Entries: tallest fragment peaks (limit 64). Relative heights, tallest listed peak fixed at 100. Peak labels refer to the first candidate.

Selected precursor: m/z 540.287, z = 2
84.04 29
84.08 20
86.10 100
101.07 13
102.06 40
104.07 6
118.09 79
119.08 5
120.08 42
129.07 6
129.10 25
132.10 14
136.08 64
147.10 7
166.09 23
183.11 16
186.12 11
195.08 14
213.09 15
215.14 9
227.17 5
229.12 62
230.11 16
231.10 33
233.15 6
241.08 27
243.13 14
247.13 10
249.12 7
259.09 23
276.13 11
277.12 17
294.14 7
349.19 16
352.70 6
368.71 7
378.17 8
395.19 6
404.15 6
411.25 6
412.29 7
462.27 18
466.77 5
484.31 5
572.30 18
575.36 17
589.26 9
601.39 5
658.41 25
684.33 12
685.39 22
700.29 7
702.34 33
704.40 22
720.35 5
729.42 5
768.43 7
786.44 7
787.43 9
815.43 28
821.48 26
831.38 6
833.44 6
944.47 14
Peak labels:
118.09 → y1 +V
247.13 → y2 +E
601.39 → y5 +KIL
658.41 → y6 +G
821.48 → y7 +Y
411.25 → y7^2
259.09 → b2 +EE
720.35 → b6
833.44 → b7 +L
229.12 → y2-18
241.08 → b2-18
404.15 → b3-18
589.26 → b5-18
702.34 → b6-18
815.43 → b7-18
944.47 → b8-18
102.06 → a1
231.10 → a2
186.12 → int. GK
215.14 → int. LE-28
227.17 → int. IL
243.13 → int. LE
349.19 → int. YGK
412.29 → int. GKIL
462.27 → int. YGKI
484.31 → int. KILE
84.04 → E-18 immonium
84.08 → K-17 immonium
86.10 → L/I immonium
136.08 → Y immonium
What it could be: {"EEYGKILEV": "confident"}
Mods: none
Calculated mass: 1078.5546 Da
Backbone bonds with an ion: 6 of 8
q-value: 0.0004
Precursor neutral mass: 1078.559 Da
Residues whose order the peaks leave open: K5-I6

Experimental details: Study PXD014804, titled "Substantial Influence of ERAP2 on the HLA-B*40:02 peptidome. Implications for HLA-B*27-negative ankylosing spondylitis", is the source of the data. Biological source: Homo sapiens. The study asks how the aminopeptidase ERAP2 shapes the peptide repertoire presented by HLA-B*40:02, an MHC class I allele linked to ankylosing spondylitis. HLA-B*40:02-bound peptides from wild-type and CRISPR ERAP2-knockout C1R-B*40:02 transfectant cells were compared by label-free quantitative LC-MS/MS, with three independent preparations per cell line. Experimental condition: strain: HMy2.C1R transfected with HLA-B*40:02; material: B lymphoblastoid cells; extract: HLA class I-bound peptides (W6/32 immunoaffinity, acid elution). Digestion protocol: none (no protease). Instrument = Q Exactive; fragmentation = HCD.